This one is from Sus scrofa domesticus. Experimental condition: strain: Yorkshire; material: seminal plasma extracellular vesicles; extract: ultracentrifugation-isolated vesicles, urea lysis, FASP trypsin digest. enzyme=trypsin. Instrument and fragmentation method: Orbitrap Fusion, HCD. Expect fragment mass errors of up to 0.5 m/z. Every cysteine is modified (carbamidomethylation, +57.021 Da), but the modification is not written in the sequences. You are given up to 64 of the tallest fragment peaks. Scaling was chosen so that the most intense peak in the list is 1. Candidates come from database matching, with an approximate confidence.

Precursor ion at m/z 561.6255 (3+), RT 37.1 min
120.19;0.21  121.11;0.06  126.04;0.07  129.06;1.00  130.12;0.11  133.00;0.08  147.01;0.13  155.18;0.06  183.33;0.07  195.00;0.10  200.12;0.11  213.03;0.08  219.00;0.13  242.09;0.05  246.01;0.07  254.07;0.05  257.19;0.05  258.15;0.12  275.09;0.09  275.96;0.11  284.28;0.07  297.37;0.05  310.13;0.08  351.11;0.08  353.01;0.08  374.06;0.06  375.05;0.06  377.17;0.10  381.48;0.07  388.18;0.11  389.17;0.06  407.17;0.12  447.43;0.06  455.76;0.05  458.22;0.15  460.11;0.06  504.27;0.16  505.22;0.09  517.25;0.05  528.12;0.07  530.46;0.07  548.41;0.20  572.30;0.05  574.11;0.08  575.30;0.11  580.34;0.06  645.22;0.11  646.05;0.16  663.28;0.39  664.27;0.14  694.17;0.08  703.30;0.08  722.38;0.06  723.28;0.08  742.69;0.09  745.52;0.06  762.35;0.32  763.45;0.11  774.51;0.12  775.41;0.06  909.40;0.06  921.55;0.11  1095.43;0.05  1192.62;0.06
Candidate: AKPPPPDAFVDCLQK
Estimated confidence: 0.99
Competing matches: nothing close
Calculated mass: 1681.8498 Da
Precursor error: +2.9 ppm
Bond coverage: 10 of 14
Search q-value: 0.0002
Annotated peaks:
120.19;0.21 [Imm-F]  121.11;0.06 [?]  126.04;0.07 [?]  129.06;1.00 [y1-H2O]  130.12;0.11 [?]  133.00;0.08 [?]  147.01;0.13 [y1]  155.18;0.06 [?]  183.33;0.07 [?]  195.00;0.10 [y3(2+)]  200.12;0.11 [b2]  213.03;0.08 [?]  219.00;0.13 [?]  242.09;0.05 [?]  246.01;0.07 [?]  254.07;0.05 [?]  257.19;0.05 [y2-H2O]  258.15;0.12 [y2-NH3]  275.09;0.09 [y2]  275.96;0.11 [?]  284.28;0.07 [?]  297.37;0.05 [?]  310.13;0.08 [?]  351.11;0.08 [?]  353.01;0.08 [?]  374.06;0.06 [?]  375.05;0.06 [?]  377.17;0.10 [b4-NH3]  381.48;0.07 [?]  388.18;0.11 [y3]  389.17;0.06 [?]  407.17;0.12 [?]  447.43;0.06 [?]  455.76;0.05 [?]  458.22;0.15 [?]  460.11;0.06 [?]  504.27;0.16 [?]  505.22;0.09 [?]  517.25;0.05 [?]  528.12;0.07 [?]  530.46;0.07 [?]  548.41;0.20 [y9(2+) or y4]  572.30;0.05 [?]  574.11;0.08 [?]  575.30;0.11 [?]  580.34;0.06 [?]  645.22;0.11 [y11(2+) or y5-H2O]  646.05;0.16 [?]  663.28;0.39 [y5]  664.27;0.14 [y5 13C]  694.17;0.08 [?]  703.30;0.08 [b7]  722.38;0.06 [?]  723.28;0.08 [?]  742.69;0.09 [y13(2+)]  745.52;0.06 [?]  762.35;0.32 [y6]  763.45;0.11 [y6 13C]  774.51;0.12 [b8]  775.41;0.06 [b8 13C]  909.40;0.06 [y7]  921.55;0.11 [b9]  1095.43;0.05 [y9]  1192.62;0.06 [y10]